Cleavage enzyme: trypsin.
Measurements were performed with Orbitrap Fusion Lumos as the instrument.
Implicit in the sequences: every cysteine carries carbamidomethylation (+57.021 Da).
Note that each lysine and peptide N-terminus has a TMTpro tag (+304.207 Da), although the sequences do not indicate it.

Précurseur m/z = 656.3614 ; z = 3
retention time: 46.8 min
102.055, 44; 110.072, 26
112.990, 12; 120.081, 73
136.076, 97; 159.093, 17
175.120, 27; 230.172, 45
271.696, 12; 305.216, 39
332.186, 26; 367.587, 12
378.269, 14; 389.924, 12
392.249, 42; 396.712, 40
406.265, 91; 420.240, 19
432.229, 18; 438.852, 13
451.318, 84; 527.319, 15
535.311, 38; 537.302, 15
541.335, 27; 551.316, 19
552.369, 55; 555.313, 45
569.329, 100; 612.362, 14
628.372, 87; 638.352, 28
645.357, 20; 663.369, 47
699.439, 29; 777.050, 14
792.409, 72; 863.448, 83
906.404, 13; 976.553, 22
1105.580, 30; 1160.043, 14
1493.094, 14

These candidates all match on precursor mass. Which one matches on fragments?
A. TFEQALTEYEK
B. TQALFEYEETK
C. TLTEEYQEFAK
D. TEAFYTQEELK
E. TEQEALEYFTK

E, TEQEALEYFTK. Totals of matched b and y ions: 2 for A, 3 for B, 2 for C, 3 for D and 9 for E.

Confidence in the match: 0.99
Peak identities: 102.055 imm. E | 120.081 imm. F | 136.076 imm. Y | 305.216 whole tag | 378.269 a1+ | 406.265 b1+ | 451.318 y1+ | 535.311 b2+ | 552.369 y2+ | 645.357 b3-H2O+ | 663.369 b3+ | 699.439 y3+ | 792.409 b4+ | 863.448 b5+ | 1105.580 b7+